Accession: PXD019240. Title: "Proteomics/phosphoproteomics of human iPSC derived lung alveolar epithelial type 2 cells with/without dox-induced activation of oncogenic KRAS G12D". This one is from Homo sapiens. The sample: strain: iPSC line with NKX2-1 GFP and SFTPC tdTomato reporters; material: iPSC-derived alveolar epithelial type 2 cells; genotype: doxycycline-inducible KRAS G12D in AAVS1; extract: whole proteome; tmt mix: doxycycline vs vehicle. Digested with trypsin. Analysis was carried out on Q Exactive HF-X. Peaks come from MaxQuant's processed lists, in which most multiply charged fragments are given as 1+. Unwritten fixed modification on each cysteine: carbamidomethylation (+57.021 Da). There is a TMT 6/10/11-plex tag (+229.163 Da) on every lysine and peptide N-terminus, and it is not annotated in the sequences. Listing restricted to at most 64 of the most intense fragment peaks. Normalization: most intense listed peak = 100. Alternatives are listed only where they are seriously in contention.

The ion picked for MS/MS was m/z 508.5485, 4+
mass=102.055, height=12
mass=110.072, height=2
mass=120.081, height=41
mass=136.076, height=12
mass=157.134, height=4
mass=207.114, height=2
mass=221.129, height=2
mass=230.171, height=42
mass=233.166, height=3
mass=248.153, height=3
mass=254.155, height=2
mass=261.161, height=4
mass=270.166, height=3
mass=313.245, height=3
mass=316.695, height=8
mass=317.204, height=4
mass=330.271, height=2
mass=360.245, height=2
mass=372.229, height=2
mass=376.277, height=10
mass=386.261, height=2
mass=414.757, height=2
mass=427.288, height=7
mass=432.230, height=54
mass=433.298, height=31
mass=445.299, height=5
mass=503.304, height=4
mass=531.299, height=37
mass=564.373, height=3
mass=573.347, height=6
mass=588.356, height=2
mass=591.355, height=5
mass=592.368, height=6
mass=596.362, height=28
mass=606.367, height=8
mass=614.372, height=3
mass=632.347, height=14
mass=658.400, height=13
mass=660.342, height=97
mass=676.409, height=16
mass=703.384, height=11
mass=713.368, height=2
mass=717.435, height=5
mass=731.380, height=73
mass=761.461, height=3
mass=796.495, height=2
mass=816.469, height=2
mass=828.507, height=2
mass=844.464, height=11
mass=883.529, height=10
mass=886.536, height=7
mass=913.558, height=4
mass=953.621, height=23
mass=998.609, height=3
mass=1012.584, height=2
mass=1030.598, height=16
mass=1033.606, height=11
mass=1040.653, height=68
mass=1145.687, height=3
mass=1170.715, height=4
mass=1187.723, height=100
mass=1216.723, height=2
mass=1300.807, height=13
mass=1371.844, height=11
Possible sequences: {"SDVEAIFSKYGK": 0.99}
PTMs: only the fixed ones
Calculated monoisotopic mass: 2030.1657 Da
Matched intensity: 81%
Cleavages seen: 11 of 11
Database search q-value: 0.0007
Observed mass: 2030.165 Da
Order not shown by the fragments: none
Interpreted peaks:
376.277: y1
433.298: y2
596.362: y3
953.621: y4
1040.653: y5
1187.723: y6
1300.807: y7
1371.844: y8
317.204: b1
432.230: b2
531.299: b3
660.342: b4
731.380: b5
844.464: b6
713.368: b5-H2O
503.304: a3
632.347: a4
703.384: a5
816.469: a6
233.166: int. IF-CO
261.161: int. IF
427.288: int. SK-H2O
445.299: int. SK
592.368: int. FSK
102.055: E immonium
120.081: F immonium
136.076: Y immonium
230.171: intact tag